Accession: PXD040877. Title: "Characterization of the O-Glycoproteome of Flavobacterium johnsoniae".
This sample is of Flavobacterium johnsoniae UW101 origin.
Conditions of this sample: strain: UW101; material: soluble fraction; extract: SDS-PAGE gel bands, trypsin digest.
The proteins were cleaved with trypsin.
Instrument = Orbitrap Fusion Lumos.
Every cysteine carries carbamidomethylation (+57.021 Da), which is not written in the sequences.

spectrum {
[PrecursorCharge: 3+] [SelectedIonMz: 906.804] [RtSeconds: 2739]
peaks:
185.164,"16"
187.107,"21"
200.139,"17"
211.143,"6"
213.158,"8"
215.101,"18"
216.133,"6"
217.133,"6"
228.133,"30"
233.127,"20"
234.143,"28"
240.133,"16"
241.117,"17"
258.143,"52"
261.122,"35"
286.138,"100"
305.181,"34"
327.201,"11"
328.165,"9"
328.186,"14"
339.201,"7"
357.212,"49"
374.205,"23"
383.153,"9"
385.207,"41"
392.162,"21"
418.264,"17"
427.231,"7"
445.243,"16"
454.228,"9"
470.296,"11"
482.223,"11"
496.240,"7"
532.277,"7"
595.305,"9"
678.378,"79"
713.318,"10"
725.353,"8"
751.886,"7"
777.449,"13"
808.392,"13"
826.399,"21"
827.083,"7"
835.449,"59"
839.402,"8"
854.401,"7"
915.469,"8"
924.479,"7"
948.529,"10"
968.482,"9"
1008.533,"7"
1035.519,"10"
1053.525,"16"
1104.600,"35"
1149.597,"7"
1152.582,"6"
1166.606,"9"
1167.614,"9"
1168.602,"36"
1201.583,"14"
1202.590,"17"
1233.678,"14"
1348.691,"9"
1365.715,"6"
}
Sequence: N[+0.9840]GLVINITTGASGHTLPFM[+15.9949]VPYIASK
Confidence in the match: strong, 85%
Mods: deamidation on N1 and oxidation on M19
Chemical formula: C123H196N30O37S
Calculated monoisotopic mass: 2717.4098 Da
Matched intensity: 64%
Bond coverage: 9 of 25
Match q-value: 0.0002
Protein: Short-chain dehydrogenase/reductase SDR (Fjoh_3192, A5FF05)
Observed mass: 2717.390 Da
Peak annotations:
- y2, 234.143
- y3, 305.181
- y4, 418.264
- y6, 678.378
- y7, 777.449
- y8, 924.479
- y10, 1168.602
- y22²⁺, 1167.614
- b3, 286.138
- b4, 385.207
- y2-H2O, 216.133
- y8-NH3²⁺, 454.228
- y10-CH4SO, 1104.600
- y12-NH3, 1365.715
- y13-NH3²⁺, 751.886
- b6-NH3, 595.305
- a3, 258.143
- a4, 357.212
- int LV-CO, 185.164
- int IN-CO, 200.139
- int LP, 211.143
- int LV, 213.158
- int IN, 228.133
- int PY-CO, 233.127
- int PY, 261.122
- int VIN, 327.201
- int PYI, 374.205
- int PFM[+15.9949], 392.162
- int PYIA, 445.243
- int PYIAS, 532.277